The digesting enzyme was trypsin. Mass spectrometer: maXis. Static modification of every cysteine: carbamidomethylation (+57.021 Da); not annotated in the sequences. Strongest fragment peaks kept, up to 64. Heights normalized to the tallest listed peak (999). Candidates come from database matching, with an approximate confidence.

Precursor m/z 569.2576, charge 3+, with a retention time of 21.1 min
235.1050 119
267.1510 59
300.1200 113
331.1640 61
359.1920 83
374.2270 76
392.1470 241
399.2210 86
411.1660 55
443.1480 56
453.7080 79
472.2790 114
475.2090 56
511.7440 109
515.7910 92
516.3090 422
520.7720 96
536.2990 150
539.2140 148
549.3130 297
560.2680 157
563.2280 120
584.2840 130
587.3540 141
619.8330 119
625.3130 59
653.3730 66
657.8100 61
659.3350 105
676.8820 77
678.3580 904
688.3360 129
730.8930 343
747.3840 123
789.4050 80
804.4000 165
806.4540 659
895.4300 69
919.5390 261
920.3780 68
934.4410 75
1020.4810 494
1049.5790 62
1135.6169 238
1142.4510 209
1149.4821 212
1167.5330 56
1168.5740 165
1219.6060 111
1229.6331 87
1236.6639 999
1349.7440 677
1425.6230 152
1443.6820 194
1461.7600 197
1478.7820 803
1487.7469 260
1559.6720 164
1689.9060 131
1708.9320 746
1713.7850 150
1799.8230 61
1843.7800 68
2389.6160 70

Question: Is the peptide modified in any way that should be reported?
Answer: No, none to report.

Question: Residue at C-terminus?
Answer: K, lysine.

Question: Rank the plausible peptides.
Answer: FDEFFSEGCAPGSKK - 99%

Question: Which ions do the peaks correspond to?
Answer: 1020.4810 -> y10, 516.3090 -> y5, 392.1470 -> b3, 1443.6820 -> y13, 804.4000 -> y8, 1559.6720 -> b14, 1425.6230 -> y13-H2O, 539.2140 -> b4, 587.3540 -> y6, 584.2840 -> y11++, 747.3840 -> y7, 235.1050 -> a2, 657.8100 -> y12++, 1167.5330 -> y11

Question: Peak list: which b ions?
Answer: b3, b4 and b14.